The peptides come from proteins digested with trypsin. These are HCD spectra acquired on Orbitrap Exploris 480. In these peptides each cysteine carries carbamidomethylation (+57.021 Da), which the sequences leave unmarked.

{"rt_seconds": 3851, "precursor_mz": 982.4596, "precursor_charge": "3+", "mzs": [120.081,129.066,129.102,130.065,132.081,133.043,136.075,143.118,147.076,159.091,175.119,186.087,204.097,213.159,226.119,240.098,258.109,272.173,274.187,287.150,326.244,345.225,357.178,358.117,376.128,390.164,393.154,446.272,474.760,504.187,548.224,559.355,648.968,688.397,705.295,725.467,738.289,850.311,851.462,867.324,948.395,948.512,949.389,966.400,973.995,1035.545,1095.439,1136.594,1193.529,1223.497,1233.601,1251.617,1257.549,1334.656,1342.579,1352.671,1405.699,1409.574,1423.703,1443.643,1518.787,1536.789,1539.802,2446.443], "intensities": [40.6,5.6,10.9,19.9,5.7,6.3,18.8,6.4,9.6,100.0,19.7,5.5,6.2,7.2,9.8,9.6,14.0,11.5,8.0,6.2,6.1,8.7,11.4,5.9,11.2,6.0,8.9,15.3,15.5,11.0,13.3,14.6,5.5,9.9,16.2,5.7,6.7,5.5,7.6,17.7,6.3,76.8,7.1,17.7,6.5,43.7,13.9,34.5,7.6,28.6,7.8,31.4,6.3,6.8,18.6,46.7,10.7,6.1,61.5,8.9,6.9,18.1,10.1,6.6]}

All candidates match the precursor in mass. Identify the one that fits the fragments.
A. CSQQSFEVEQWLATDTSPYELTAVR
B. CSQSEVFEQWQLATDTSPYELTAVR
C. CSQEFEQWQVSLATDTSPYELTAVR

Answer: A
Tally of matched b and y ions: 23 for A, 18 for B and 19 for C.

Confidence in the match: very strong
Matched peaks:
  120.081 immonium F
  133.043 a1
  136.075 immonium Y
  159.091 immonium W
  175.119 y1
  240.098 int(EQ-H2O)
  258.109 int(EQ)
  274.187 y2
  345.225 y3
  357.178 int(VEQ)
  358.117 b3-H2O
  376.128 b3
  390.164 int(PYE)
  446.272 y4
  474.760 y8^2
  504.187 b4
  559.355 y5
  688.397 y6
  738.289 b6
  851.462 y7
  867.324 b7
  948.395 b8-H2O
  948.512 y8
  966.400 b8
  1035.545 y9
  1095.439 b9
  1136.594 y10
  1223.497 b10
  1233.601 y11-H2O
  1251.617 y11
  1334.656 y12-H2O
  1352.671 y12
  1405.699 y13-H2O
  1409.574 b11
  1423.703 y13
  1518.787 y14-H2O
  1536.789 y14